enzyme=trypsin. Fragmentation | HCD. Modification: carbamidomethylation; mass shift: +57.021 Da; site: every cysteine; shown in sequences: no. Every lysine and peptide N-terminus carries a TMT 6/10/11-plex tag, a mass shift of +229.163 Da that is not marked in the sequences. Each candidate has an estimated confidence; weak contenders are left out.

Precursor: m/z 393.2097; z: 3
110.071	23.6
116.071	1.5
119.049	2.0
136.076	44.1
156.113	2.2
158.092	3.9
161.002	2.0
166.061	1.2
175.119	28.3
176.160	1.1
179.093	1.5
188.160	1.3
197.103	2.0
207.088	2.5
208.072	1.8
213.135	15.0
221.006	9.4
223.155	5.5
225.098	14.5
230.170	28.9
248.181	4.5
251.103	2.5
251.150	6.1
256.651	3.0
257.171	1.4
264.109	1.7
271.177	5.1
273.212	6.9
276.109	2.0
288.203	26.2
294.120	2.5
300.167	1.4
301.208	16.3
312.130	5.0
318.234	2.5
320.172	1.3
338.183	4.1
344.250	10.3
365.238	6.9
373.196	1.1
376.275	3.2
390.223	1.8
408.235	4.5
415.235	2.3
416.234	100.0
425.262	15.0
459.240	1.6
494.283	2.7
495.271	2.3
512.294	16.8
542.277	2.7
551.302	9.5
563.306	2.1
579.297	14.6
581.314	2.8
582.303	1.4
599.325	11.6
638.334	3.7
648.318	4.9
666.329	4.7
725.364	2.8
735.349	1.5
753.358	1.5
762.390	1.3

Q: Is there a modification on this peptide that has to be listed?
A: No reportable modification.

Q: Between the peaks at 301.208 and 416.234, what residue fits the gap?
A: A residue mass of 115.027, that of aspartate (D), matches the observed gap of 115.026.

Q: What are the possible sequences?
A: ADYSSHLR
Certainty: 0.99

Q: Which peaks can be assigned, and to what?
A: 416.234 = b2, 136.076 = imm(Y), 230.170 = whole tag, 175.119 = y1, 288.203 = y2, 110.071 = imm(H), 512.294 = y4, 301.208 = b1, 213.135 = y3(2+), 425.262 = y3, 579.297 = b3, 225.098 = int. SH, 599.325 = y5, 551.302 = a3, 273.212 = a1, 251.150 = int. HL, 223.155 = int. HL-28, 271.177 = y2-17, 312.130 = int. SSH, 648.318 = b4-18, 666.329 = b4, 408.235 = y3-17, 338.183 = int. SHL, 158.092 = y1-17, 638.334 = a4, 256.651 = y4(2+), 581.314 = y5-18, 725.364 = a5, 494.283 = y4-18, 294.120 = int. SSH-18, 207.088 = int. SH-18, 251.103 = int. YS, 495.271 = y4-17, 197.103 = int. SH-28, 735.349 = b5-18, 753.358 = b5, 582.303 = y5-17, 300.167 = y5(2+), 320.172 = int. SHL-18, 762.390 = y6

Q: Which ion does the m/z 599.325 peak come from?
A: That's y5 at m/z 599.325, in other words the last 5 residues (SSHLR), charge 1+.

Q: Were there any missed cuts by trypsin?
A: No missed sites.

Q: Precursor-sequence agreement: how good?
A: The mass error is -1.5 ppm, as the calculated m/z is 393.2103.

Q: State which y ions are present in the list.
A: y1, y2, y3, y4, y5 and y6.